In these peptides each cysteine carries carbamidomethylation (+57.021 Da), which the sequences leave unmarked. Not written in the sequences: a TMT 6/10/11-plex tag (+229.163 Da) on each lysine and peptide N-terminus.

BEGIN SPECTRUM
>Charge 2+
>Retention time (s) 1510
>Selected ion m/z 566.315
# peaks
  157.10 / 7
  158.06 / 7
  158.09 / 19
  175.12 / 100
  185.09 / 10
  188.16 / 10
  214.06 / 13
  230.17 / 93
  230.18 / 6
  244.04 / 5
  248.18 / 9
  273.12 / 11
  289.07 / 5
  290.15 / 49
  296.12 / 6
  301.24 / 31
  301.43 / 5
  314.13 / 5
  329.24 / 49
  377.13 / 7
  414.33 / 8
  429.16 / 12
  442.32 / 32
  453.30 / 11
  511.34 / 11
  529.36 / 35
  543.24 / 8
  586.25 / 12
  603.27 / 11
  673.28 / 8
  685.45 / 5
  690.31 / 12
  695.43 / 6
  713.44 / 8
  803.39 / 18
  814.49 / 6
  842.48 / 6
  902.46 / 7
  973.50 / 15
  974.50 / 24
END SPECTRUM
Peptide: VISPSEDR
Conf.: near certain, 99%
Modified residues: only the fixed ones | Formula: C45[13C]4H83N12[15N]O17 | Calculated mass: 1130.6134 Da | Share of listed intensity explained: 81% | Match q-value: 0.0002 | Taxon: Mus musculus | Order not shown by the fragments: P4-S5
Assigned peaks: 157.10: int(SP-CO); 158.09: y1-NH3; 175.12: y1; 185.09: int(SP); 230.17: intact tag; 273.12: y2-NH3; 290.15: y2; 296.12: int(PSE-H2O); 301.24: a1; 314.13: int(PSE); 329.24: b1; 414.33: a2; 429.16: int(PSED); 442.32: b2; 511.34: b3-H2O; 529.36: b3; 586.25: y5-NH3; 603.27: y5; 673.28: y6-NH3; 685.45: a5; 690.31: y6; 695.43: b5-H2O; 713.44: b5; 803.39: y7; 814.49: a6; 842.48: b6

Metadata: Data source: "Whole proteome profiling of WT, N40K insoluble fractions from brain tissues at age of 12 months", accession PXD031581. Taxon: Mus musculus. Sample details: run type: fraction series; material: hippocampus; time: 12 months of age; extract: RIPA-insoluble fraction (8 M urea, 2% SDS); tmt mix: wild type and N40K transgenic; fraction: 35. Proteins were cut into peptides with trypsin. Which instrument and fragmentation? Q Exactive HF and HCD.